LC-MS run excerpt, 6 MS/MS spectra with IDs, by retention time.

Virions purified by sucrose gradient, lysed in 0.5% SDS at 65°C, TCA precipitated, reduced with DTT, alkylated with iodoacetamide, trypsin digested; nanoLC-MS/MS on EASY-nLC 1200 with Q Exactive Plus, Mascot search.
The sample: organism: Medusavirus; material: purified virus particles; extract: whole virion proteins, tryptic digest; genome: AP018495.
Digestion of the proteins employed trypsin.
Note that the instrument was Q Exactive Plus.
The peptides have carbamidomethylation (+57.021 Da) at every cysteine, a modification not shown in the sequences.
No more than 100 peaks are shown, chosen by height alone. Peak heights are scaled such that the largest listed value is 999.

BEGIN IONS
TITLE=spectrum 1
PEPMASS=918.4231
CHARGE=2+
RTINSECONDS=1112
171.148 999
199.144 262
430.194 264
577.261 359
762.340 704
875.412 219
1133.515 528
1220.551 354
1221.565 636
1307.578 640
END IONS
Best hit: VVGDSASSGGGSLGQSDNNK, probability 90%
Interpreted peaks:
577.26,y5
762.34,y7
875.41,y8
1133.52,y12
1220.55,y13
1307.58,y14
199.14,b2
171.15,a2

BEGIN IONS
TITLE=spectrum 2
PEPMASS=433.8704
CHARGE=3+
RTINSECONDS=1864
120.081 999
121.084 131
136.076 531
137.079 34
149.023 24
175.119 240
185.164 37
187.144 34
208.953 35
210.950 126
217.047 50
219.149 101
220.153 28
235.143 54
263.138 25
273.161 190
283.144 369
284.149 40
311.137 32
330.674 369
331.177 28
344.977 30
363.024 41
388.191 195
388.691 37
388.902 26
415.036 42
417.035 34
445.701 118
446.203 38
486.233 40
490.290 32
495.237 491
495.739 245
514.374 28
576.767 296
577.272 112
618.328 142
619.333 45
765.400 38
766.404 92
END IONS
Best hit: FYVDDDRVDR, probability 99%
Interpreted peaks:
175.12,y1
273.16,y4++
330.67,y5++
388.19,y6++
445.70,y7++
495.24,y8++
576.77,y9++
311.14,b2
486.23,y8-H2O++
283.14,a2
235.14,int YV-CO
263.14,int YV
120.08,immonium F
136.08,immonium Y
121.08,immonium F M+1
137.08,immonium Y M+1
284.15,a2 M+1
331.18,y5++ M+1
388.69,y6++ M+1
446.20,y7++ M+1
495.74,y8++ M+1
577.27,y9++ M+1

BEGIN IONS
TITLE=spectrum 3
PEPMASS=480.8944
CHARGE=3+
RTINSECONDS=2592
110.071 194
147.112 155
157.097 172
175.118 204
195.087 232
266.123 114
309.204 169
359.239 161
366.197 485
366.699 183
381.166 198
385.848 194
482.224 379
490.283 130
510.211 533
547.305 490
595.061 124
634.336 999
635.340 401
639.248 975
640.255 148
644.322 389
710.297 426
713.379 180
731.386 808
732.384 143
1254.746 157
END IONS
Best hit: HGWEEAPSGMLAR, probability 99%
Interpreted peaks:
175.12,y1
359.24,y3
490.28,y4
547.31,y5
634.34,y6
731.39,y7
366.20,y7++
195.09,b2
381.17,b3
510.21,b4
639.25,b5
710.30,b6
713.38,y7-H2O
110.07,immonium H
366.70,y7++ M+1
635.34,y6 M+1
640.26,b5 M+1
732.38,y7 M+1

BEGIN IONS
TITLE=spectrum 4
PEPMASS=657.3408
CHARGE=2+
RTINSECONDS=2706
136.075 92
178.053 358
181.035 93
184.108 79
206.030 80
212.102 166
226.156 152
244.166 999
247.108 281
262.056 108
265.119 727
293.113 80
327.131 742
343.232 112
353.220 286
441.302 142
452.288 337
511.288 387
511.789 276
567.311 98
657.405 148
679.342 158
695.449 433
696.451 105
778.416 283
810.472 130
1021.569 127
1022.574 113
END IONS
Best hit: EYPNDPALAVPK, probability 90%
Interpreted peaks:
244.17,y2
343.23,y3
695.45,y7
810.47,y8
1021.57,y10
511.29,y10++
293.11,b2
226.16,y2-H2O
265.12,a2
184.11,int PN-CO
212.10,int PN
327.13,int PND
353.22,int PALA
452.29,int PALAV
136.08,immonium Y
511.79,y10++ M+1
696.45,y7 M+1
1022.57,y10 M+1

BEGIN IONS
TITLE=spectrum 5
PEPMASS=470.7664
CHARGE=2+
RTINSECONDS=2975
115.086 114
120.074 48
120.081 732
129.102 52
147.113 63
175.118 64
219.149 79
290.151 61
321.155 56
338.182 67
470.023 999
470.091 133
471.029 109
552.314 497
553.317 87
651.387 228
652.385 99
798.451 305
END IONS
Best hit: AAFVTLYR, probability 98%
Interpreted peaks:
175.12,y1
338.18,y2
552.31,y4
651.39,y5
798.45,y6
290.15,b3
321.16,y2-NH3
115.09,a2
120.08,immonium F
553.32,y4 M+1
652.39,y5 M+1

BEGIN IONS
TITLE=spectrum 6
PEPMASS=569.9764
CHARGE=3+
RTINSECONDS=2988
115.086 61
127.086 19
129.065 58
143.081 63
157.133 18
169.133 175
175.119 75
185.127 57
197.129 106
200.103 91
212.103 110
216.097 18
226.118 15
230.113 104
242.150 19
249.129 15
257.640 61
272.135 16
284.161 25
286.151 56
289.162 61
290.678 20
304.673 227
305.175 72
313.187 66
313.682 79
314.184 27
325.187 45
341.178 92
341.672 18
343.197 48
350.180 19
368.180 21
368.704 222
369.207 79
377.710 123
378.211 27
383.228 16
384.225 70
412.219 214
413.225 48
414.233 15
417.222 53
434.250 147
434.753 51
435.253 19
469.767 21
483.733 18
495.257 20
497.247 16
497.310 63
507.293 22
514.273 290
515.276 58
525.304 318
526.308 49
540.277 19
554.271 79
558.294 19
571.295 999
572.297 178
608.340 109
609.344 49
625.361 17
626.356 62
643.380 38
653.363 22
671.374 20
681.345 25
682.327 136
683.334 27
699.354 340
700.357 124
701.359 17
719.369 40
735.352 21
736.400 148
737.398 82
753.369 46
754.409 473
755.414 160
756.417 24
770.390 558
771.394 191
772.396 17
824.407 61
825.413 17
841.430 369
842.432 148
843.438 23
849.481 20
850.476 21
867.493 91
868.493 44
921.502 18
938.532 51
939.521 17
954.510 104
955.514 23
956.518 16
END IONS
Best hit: PVSGALTQLAAQGPQNR, probability 99%
Interpreted peaks:
175.12,y1
289.16,y2
417.22,y3
514.27,y4
257.64,y4++
286.15,y5++
699.35,y6
350.18,y6++
770.39,y7
841.43,y8
954.51,y9
197.13,b2
284.16,b3
341.18,b4
412.22,b5
525.30,b6
626.36,b7
754.41,b8
867.49,b9
938.53,b10
272.14,y2-NH3
497.25,y4-NH3
249.13,y4-NH3++
554.27,y5-NH3
682.33,y6-NH3
753.37,y7-NH3
824.41,y8-NH3
507.29,b6-H2O
608.34,b7-H2O
736.40,b8-H2O
849.48,b9-H2O
921.50,b10-NH3
169.13,a2
313.19,a4
384.23,a5
497.31,a6
115.09,int AA-CO
129.07,int GA
143.08,int AA
157.13,int AL-CO
185.13,int AL
200.10,int AQ
212.10,int TQ-H2O
216.10,int SGA
226.12,int PQ
230.11,int TQ
242.15,int QL
325.19,int LTQ-H2O
343.20,int LTQ
414.23,int ALTQ
413.23,b5 M+1
515.28,y4 M+1
526.31,b6 M+1
609.34,b7-H2O M+1
683.33,y6-NH3 M+1
700.36,y6 M+1
701.36,y6 M+2
737.40,b8-H2O M+1
755.41,b8 M+1
756.42,b8 M+2
771.39,y7 M+1
772.40,y7 M+2
825.41,y8-NH3 M+1
842.43,y8 M+1
843.44,y8 M+2
868.49,b9 M+1
955.51,y9 M+1
956.52,y9 M+2